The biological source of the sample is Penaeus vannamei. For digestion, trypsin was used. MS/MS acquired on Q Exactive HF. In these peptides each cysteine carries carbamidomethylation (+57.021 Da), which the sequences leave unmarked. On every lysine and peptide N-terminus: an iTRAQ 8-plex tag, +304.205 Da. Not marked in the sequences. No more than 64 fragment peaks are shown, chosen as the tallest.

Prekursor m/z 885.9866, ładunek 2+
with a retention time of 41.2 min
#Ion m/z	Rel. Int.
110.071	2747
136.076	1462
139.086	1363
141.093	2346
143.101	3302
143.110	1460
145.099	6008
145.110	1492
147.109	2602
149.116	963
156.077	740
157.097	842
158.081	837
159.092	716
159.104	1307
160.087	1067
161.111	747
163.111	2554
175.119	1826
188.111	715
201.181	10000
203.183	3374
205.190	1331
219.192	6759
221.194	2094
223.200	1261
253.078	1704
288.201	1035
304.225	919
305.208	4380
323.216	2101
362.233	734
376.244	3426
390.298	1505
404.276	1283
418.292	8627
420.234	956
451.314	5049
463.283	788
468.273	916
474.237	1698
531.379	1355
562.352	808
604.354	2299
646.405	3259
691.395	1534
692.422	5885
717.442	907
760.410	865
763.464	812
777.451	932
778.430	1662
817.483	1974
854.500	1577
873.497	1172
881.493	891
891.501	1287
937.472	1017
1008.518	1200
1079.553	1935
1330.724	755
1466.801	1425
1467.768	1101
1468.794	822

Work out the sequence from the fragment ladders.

Precursor record: m/z 885.9866 | charge 2+ | neutral mass 1769.959 Da.

From a start of water plus a proton (19.018), the y ions read from the C-terminal end:
y1 451.314: +432.296 = K(+304.21)
y? 692.422: +241.108 = an open gap
y? 763.464: +71.042 = A
The last y ion falls 1007.50 short of MH+, which corresponds to an open gap

b ions read from the N-terminal end; the starting point is a proton (1.007):
b1 418.292: +417.285 = L/I with the terminal +304.21
b2 531.379: +113.087 = L/I
b3 646.405: +115.026 = D
b4 777.451: +131.046 = M
b5 937.472: +160.021 = C(+57.02)
b6 1008.518: +71.046 = A
b7 1079.553: +71.035 = A

Reading, N- to C-terminus: LLDMCAA<gap 241.108>K (unresolved stretches are given as masses). I and L are not distinguished.

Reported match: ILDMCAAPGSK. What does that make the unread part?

241.108 Da is PGS, whose residues add up to 241.106.
Its calculated mass is 1769.963 Da, and the precursor gives 1769.959.

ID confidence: confident, 99%
Matched peaks:
451.31	y1
692.42	y4
763.46	y5
418.29	b1
531.38	b2
646.41	b3
777.45	b4
937.47	b5
1008.52	b6
1079.55	b7
817.48	y6-17
390.30	a1